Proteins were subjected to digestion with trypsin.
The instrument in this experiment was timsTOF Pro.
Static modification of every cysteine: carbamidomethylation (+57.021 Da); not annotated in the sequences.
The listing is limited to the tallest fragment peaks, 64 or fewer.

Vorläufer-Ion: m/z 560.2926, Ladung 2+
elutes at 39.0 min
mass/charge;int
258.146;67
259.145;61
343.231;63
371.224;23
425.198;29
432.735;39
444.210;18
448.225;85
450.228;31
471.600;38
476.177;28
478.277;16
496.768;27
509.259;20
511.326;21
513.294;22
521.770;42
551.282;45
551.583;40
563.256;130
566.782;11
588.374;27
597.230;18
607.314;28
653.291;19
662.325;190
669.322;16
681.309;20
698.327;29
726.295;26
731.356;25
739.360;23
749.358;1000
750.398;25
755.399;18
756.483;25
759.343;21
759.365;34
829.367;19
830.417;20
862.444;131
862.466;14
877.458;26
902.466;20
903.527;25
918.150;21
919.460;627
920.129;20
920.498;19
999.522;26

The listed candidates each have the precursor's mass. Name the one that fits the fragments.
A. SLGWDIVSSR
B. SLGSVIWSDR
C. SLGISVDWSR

C (SLGISVDWSR). Series b and y, matched ions: 3 for A, 4 for B and 8 for C.

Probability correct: 99%
Interpreted peaks:
258.146,b3
343.231,a4
371.224,b4
448.225,y3
551.282,p-18^2
563.256,y4
662.325,y5
731.356,y6-18
749.358,y6
862.444,y7
919.460,y8